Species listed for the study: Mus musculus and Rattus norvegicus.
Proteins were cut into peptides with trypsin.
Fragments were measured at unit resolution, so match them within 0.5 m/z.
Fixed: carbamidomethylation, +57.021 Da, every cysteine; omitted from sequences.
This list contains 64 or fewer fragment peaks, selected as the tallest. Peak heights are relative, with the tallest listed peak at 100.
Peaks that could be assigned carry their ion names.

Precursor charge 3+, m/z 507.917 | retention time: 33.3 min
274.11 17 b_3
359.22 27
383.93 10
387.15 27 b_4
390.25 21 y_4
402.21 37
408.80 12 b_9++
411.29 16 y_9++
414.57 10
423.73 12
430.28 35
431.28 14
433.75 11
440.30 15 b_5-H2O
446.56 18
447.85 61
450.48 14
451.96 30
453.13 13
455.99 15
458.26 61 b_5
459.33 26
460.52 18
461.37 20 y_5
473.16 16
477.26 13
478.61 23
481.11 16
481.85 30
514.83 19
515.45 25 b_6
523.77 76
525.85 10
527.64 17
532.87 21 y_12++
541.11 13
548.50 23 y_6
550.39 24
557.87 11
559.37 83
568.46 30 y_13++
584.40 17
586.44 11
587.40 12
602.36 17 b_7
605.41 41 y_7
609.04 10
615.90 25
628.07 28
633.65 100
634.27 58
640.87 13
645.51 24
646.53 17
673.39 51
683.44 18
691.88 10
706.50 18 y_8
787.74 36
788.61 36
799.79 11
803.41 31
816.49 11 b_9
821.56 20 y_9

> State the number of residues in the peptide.
17 residues.

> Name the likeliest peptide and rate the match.
ASDLAGSVDTGSAGSVK (confidence 99%)